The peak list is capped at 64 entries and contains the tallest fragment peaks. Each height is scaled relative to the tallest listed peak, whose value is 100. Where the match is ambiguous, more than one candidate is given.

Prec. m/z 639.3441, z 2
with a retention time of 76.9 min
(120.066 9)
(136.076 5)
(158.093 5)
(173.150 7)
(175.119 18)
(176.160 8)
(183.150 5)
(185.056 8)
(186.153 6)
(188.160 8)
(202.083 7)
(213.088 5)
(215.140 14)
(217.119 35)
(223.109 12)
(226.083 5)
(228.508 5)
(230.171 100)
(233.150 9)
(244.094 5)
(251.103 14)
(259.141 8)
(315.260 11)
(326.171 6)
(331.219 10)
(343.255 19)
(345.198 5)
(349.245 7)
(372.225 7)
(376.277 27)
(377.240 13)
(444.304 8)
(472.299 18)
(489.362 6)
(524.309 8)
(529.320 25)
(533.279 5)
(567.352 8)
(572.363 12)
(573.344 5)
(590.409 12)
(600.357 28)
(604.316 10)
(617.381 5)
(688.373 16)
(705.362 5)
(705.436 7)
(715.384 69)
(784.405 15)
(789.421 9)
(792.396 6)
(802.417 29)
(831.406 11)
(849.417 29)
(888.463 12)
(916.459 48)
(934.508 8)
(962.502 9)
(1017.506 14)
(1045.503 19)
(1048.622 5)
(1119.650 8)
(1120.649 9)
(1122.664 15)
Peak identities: y1 120.07, y2 217.12, intact tag 230.17, b1 345.20, b3 533.28, b4 604.32, b5 705.36, b6 792.40, b7-H2O 831.41, b7 849.42, a8 934.51, b8 962.50
Shortlist:
#1 [+229.1629]-DTSATSGIVPT (confidence 0.90)
PTMs: a TMT 6/10/11-plex tag on the N-terminus
Molecular formula: C51[13C]4H93N12[15N]O21
Calculated monoisotopic mass: 1276.6714 Da
Error: +1.8 ppm
Share of listed intensity explained: 26%
Backbone bonds with an ion: 9 of 10
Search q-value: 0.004
Protein's organism: Saccharomyces cerevisiae
Peptide ends: one end was not made by the enzyme

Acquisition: This sample is of Saccharomyces cerevisiae origin. Conditions of this sample: strain: BY4743 (diploid); material: isolated nuclei. Protease: trypsin. Instrument of acquisition: Q Exactive.